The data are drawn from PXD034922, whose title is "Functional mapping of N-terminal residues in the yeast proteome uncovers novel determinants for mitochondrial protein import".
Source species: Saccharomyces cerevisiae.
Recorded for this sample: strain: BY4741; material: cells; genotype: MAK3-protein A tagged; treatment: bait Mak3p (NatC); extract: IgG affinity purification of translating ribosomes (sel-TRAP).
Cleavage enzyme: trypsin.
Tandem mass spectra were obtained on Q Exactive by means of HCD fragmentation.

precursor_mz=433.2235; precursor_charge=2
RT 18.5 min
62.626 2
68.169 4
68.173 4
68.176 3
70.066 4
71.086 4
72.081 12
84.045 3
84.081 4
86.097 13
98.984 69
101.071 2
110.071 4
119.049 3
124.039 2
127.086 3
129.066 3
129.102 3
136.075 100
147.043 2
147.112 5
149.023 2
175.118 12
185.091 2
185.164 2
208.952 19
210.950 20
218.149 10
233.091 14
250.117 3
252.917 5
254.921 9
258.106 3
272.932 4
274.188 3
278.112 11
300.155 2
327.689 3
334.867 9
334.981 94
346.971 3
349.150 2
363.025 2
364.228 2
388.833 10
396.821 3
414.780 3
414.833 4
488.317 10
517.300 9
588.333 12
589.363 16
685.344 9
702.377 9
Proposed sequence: YNAGELAK
Probability correct: 99%
Elemental formula: C38H60N10O13 | Precursor mass error: -1.9 ppm | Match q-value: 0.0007 | From protein: C-1-tetrahydrofolate synthase, mitochondrial (MIS1, P09440) | Position in protein: 159-166 | Protein's organism: Saccharomyces cerevisiae | Neutral mass: 864.432 Da
Assigned peaks: y1 147.112; y2 218.149; y5 517.300; y6 588.333; y7 702.377; b2 278.112; b3 349.150; y1-H2O 129.102; y7-NH3 685.344; a2 250.117; int. AGE 258.106; int. GEL 300.155; immonium E-H2O 84.045; immonium K-NH3 84.081; immonium L/I 86.097; immonium Y 136.075